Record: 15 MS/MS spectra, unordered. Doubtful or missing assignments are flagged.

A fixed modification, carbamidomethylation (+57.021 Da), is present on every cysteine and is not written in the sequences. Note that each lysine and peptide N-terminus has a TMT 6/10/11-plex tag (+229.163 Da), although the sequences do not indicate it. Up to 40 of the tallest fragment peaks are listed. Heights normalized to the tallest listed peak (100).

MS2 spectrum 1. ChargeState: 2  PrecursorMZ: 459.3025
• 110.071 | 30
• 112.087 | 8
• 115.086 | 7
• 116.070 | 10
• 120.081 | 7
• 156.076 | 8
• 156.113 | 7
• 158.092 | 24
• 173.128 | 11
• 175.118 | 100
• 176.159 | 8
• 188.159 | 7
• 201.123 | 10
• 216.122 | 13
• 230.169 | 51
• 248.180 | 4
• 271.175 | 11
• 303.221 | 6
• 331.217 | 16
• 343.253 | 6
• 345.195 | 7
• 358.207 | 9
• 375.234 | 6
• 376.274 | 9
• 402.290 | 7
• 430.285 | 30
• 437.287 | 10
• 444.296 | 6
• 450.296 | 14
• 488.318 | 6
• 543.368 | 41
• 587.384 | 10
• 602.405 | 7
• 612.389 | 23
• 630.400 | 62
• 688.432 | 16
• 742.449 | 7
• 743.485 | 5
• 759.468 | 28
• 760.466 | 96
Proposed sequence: no confident match

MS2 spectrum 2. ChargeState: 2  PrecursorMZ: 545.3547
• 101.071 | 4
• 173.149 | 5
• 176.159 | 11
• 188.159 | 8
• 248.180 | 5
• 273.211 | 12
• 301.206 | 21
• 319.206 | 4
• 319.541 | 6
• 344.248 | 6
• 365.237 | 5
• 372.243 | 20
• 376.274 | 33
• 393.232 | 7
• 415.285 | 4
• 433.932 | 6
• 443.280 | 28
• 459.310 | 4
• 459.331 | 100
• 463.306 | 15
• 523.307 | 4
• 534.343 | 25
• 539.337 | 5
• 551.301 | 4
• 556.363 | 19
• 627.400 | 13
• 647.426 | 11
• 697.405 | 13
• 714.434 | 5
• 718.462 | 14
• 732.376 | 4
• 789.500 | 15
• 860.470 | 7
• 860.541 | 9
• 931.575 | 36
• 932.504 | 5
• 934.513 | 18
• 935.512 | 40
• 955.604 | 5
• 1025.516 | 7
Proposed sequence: AAATVAK
Probability: 15%
Not ruled out: AAIASAK, 10%; AAAISAK, 5%
Peak identities (top candidate):
y1	376.274
b3	443.280
b1	301.206
b2	372.243
y6	789.500
y5	718.462
a1	273.211
y4	647.426
a2	344.248
b6	714.434
a3	415.285

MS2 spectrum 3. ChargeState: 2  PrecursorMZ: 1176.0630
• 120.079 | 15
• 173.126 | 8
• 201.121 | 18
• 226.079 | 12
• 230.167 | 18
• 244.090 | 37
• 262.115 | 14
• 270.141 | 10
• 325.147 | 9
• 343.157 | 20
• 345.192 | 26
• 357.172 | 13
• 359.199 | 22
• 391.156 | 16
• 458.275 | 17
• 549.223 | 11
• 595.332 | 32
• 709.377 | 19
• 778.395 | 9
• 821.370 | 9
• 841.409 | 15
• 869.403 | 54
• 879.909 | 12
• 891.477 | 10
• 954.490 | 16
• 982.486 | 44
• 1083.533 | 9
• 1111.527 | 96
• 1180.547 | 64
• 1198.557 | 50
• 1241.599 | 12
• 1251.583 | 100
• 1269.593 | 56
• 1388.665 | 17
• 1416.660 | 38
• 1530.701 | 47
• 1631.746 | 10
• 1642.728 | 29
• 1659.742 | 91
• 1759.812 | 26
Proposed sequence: DLHNCLESAFNEVLSSSLS
Probability: 98%
Elemental formula: C97[13C]4H160N25[15N]O36S
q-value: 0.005
Order not shown by the fragments: L14-S19
Peak identities:
b9-18	1251.583
b7	1111.527
b12	1659.742
b8-18	1180.547
b9	1269.593
b5	869.403
b8	1198.557
b11	1530.701
b6	982.486
b10	1416.660
internal-NE	244.090
b3	595.332
b12-17	1642.728
b1	345.192
internal-NEV	343.157
b4	709.377
intact tag	230.167
y2-18	201.121
a10	1388.665
b2	458.275
a6	954.490
internal-FNE	391.156
a5	841.409
immonium F	120.079
internal-FN	262.115
internal-NE-18	226.079
a9	1241.599
b13^2	879.909
a12	1631.746
b12-18^2	821.370
internal-NEV-18	325.147
a7	1083.533

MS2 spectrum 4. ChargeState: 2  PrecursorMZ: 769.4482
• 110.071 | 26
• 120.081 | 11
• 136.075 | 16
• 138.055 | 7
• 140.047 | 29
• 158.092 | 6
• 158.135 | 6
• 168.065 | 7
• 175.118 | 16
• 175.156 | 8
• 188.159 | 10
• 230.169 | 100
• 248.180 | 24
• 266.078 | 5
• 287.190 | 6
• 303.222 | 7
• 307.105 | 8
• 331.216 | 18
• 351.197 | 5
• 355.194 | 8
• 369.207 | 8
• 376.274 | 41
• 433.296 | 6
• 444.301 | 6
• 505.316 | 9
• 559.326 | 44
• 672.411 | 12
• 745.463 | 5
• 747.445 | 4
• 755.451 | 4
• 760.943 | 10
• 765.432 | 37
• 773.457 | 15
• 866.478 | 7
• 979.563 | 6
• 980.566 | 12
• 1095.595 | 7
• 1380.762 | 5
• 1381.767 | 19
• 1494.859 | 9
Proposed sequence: TLDLTPYEK
Probability: 98%
Elemental formula: C65[13C]8H118N12[15N]2O21
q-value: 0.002
Order not shown by the fragments: P6-Y7
Peak identities:
intact tag	230.169
b3	559.326
y1	376.274
y4	765.432
b1	331.216
immonium Y	136.075
b5	773.457
b4	672.411
y2	505.316
a1	303.222
y5	866.478
b2	444.301
y6	979.563
a5	745.463
b5-18	755.451

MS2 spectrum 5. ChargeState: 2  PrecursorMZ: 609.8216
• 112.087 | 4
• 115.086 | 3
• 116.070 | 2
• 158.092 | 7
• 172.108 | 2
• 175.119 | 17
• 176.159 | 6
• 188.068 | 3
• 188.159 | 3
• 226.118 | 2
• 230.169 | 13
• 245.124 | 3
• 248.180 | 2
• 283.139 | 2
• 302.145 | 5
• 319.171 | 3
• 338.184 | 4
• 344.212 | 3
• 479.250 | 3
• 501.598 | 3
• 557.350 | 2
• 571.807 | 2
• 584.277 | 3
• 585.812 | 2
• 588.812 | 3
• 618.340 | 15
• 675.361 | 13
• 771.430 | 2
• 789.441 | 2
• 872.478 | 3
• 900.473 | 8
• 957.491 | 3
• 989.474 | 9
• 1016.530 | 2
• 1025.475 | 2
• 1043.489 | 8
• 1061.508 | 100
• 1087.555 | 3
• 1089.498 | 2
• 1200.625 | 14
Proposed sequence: NTQAAGNASR
Probability: 65%
Peak identities:
y1	175.119
intact tag	230.169
y1-17	158.092
immonium R-17	112.087
b8	957.491
b1	344.212
y2-17	245.124

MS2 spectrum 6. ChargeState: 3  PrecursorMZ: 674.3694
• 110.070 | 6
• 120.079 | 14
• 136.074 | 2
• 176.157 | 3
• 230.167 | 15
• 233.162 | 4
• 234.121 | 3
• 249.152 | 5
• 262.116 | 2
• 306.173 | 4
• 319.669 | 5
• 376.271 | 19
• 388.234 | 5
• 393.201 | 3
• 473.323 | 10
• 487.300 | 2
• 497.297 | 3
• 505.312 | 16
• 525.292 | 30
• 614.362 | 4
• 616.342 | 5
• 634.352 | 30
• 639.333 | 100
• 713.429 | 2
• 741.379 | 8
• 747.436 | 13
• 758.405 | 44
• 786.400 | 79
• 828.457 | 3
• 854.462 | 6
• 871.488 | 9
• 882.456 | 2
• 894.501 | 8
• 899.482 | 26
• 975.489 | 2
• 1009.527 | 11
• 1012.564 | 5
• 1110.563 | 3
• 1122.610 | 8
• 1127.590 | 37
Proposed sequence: SAHNFLLDFIEEK
Probability: 99%
Elemental formula: C88[13C]8H147N19[15N]2O26
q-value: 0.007
Order not shown by the fragments: S1-A2
Peak identities:
b4	639.333
b5	786.400
a5	758.405
b8	1127.590
b3	525.292
y3	634.352
b6	899.482
y1	376.271
y2	505.312
intact tag	230.167
immonium F	120.079
y4	747.436
y6	1009.527
a6	871.488
y5	894.501
y7	1122.610
immonium H	110.070
y3-18	616.342
b2	388.234
b7	1012.564
b8-17	1110.563
internal-NF-28	234.121
a3	497.297
b6-17	882.456
y2-18	487.300
internal-NF	262.116

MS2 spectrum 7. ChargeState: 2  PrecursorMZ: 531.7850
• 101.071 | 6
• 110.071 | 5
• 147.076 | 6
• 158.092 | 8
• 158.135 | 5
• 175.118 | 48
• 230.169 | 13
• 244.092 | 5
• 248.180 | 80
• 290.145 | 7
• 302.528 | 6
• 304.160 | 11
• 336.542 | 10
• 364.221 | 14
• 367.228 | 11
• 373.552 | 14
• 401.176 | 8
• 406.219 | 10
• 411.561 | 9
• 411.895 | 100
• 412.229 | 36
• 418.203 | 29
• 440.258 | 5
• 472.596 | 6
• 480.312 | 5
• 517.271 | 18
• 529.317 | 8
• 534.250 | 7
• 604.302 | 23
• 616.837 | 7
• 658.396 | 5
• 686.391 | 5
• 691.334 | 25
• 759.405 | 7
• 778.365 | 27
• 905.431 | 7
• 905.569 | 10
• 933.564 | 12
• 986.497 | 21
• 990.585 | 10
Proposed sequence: unknown

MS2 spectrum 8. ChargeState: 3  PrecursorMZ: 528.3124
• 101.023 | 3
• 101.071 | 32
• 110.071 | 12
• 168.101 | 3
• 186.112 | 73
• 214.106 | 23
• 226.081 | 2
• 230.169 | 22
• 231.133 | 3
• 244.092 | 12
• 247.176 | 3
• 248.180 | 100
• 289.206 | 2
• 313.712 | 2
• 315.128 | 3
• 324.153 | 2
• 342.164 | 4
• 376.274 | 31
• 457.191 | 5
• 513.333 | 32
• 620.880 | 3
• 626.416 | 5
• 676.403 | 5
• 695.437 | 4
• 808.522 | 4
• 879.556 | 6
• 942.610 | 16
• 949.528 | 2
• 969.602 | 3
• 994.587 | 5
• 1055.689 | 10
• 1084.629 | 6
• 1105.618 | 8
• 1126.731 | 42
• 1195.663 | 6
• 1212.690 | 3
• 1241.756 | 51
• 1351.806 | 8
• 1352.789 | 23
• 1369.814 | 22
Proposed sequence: no confident match

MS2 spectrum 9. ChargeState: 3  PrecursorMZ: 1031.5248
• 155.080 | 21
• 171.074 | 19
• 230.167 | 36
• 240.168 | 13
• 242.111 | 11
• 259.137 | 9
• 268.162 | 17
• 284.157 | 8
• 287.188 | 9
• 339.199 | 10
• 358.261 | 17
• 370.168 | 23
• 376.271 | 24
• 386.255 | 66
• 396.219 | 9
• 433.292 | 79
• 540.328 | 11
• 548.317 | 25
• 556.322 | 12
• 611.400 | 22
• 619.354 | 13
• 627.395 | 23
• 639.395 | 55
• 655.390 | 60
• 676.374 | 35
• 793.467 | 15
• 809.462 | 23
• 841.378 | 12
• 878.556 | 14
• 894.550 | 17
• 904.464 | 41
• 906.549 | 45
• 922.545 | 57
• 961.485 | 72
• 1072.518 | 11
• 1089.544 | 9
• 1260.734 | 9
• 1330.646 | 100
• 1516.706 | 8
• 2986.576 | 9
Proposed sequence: GVPGVPGIPGLAGM(+15.99)QGEP(+15.99)GAQGPMGADGK
Probability: 60%
Not ruled out: GVP(+15.99)GVPGIPGLAGMQGEP(+15.99)GAQGPMGADGK, 15%; GVP(+15.99)GVPGIPGLAGM(+15.99)QGEPGAQGPMGADGK, 10%; GVPGVP(+15.99)GIPGLAGMQGEP(+15.99)GAQGPMGADGK, 5%
Positional isomers that this scan does not fully resolve.
Peak identities (top candidate):
y12	1330.646
y2	433.292
y8	961.485
b2	386.255
b5	639.395
b8	906.549
y7	904.464
intact tag	230.167
y5	676.374
y3	548.317
y1	376.271
internal-P(+15.99)GAQ	370.168
a5	611.400
internal-PG	155.080
internal-P(+15.99)G	171.074
a2	358.261
internal-PGI	268.162
b7	793.467
a8	878.556
y4	619.354
y9-17	1072.518
b4	540.328
internal-P(+15.99)GA	242.111
internal-PGLA	339.199
b1	287.188
y9	1089.544
internal-PGLAG	396.219
y14	1516.706

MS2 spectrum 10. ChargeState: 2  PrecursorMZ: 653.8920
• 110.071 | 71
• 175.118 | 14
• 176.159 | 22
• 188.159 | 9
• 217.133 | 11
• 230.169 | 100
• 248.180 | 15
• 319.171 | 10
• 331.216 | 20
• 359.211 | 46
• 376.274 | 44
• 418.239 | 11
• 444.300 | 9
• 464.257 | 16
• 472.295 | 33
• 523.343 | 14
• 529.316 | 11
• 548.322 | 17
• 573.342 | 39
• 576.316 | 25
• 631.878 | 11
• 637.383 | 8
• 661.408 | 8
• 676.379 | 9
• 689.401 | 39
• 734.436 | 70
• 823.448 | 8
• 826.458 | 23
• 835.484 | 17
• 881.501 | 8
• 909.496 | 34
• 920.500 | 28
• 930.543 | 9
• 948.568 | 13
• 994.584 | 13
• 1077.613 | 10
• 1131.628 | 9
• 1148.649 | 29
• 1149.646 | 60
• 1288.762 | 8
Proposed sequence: ELTPNFK
Probability: 90%
Elemental formula: C55[13C]8H101N11[15N]2O16
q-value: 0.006
Order not shown by the fragments: none
Peak identities:
intact tag	230.169
y4	734.436
b1	359.211
y1	376.274
b3	573.342
b2	472.295
a1	331.216
y5	835.484
y2	523.343
y6	948.568
a2	444.300
y3	637.383

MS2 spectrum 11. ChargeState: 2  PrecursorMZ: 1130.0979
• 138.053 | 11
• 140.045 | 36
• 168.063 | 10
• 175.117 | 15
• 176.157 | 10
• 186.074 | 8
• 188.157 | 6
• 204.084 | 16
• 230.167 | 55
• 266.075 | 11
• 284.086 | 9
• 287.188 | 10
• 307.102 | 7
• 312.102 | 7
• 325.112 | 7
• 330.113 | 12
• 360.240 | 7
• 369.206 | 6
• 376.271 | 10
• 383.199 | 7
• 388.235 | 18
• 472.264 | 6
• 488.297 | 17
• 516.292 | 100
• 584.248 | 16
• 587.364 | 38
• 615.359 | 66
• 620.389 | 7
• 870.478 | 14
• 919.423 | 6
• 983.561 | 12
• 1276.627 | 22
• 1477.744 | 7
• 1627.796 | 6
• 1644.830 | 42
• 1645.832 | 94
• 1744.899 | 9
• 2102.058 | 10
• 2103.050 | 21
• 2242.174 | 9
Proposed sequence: GTQVPASLPFINQYGGPQR
Probability: 90%
Elemental formula: C99[13C]4H160N27[15N]O29
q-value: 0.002
Order not shown by the fragments: P5-S7, P9-I11, N12-Q18
Peak identities:
b3	516.292
b4	615.359
intact tag	230.167
y15	1644.830
a4	587.364
y11	1276.627
b2	388.235
a3	488.297
y1	175.117
b7	870.478
b8	983.561
b1	287.188
a2	360.240
y3-17	383.199
y15-17	1627.796
y8	919.423
internal-PASL	369.206

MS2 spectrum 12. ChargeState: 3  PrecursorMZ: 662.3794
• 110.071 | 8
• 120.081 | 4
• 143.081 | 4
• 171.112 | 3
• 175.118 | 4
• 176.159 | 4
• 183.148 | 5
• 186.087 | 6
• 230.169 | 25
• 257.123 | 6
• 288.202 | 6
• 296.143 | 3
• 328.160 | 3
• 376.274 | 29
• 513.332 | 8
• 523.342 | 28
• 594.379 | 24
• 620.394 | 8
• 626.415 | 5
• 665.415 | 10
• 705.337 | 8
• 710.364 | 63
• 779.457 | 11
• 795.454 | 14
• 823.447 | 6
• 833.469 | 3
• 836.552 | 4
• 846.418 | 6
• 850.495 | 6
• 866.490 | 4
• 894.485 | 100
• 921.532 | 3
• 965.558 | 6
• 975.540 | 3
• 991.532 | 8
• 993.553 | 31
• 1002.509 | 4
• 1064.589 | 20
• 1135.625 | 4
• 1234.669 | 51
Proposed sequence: EHVDLAVAAANAAFK
Probability: 99%
Elemental formula: C84[13C]8H147N21[15N]2O25
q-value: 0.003
Order not shown by the fragments: E1-D4
Peak identities:
b6	894.485
b4	710.364
b7	993.553
y1	376.274
y2	523.342
intact tag	230.169
y3	594.379
b8	1064.589
a5	795.454
y5	779.457
y4	665.415
immonium H	110.071
b5	823.447
a7	965.558
internal-AN	186.087
internal-AAN	257.123
y6	850.495
b9	1135.625
immonium F	120.081
a6	866.490
internal-AA	143.081
y7	921.532
internal-AAAN	328.160
b7-18	975.540
y6-17	833.469
internal-AV	171.112

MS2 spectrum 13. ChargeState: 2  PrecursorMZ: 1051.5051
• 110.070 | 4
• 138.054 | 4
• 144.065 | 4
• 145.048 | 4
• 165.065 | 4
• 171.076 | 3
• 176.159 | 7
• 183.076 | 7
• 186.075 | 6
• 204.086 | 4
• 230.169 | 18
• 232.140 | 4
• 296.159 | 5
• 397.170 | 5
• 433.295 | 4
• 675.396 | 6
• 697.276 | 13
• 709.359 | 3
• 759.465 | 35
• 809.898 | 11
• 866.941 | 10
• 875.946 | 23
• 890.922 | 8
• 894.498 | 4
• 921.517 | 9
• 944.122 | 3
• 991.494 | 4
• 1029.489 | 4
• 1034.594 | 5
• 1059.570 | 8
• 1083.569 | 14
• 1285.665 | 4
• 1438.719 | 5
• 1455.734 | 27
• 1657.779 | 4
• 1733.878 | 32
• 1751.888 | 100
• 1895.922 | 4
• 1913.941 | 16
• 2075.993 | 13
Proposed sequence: unassigned

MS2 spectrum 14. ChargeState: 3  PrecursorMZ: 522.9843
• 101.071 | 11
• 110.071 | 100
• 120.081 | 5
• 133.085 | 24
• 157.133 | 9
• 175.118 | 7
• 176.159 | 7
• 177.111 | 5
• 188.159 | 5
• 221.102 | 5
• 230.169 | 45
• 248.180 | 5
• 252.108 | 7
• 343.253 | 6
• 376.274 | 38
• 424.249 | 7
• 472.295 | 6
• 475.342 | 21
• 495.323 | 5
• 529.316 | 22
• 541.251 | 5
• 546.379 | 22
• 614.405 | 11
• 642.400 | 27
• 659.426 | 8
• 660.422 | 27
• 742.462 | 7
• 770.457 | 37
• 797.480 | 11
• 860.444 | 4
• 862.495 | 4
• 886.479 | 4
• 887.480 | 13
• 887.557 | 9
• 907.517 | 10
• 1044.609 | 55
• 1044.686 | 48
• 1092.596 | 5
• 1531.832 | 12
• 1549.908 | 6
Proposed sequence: LEGLQHNAVK
Probability: 99%
Elemental formula: C64[13C]8H121N17[15N]2O19
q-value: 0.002
Order not shown by the fragments: none
Peak identities:
immonium H	110.071
intact tag	230.169
y1	376.274
b5	770.457
y4	660.422
b4	642.400
b3	529.316
y3	546.379
y2	475.342
immonium Q	101.071
y5	797.480
a4	614.405
b6	907.517
a5	742.462
internal-HN	252.108
b2	472.295
b1	343.253
b8	1092.596

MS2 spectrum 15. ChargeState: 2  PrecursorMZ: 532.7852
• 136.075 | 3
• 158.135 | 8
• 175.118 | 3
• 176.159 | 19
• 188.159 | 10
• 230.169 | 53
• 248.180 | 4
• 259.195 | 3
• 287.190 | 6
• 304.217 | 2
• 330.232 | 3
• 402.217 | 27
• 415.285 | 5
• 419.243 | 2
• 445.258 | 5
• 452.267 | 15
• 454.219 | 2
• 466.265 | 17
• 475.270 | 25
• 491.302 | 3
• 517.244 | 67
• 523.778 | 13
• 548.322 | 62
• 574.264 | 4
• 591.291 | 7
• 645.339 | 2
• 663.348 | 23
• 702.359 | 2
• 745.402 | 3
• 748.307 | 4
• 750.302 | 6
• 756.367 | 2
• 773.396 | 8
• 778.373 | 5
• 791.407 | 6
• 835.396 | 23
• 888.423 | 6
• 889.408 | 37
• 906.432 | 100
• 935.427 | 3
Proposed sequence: no peptide assigned

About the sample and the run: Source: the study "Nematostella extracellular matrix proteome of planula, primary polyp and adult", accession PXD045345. The sample was sourced from Nematostella vectensis. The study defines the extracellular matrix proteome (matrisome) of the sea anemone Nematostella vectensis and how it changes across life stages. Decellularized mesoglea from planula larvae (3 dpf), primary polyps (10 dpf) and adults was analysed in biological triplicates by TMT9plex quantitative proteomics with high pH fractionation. The digestion used trypsin. Measurements were performed with Q Exactive as the instrument.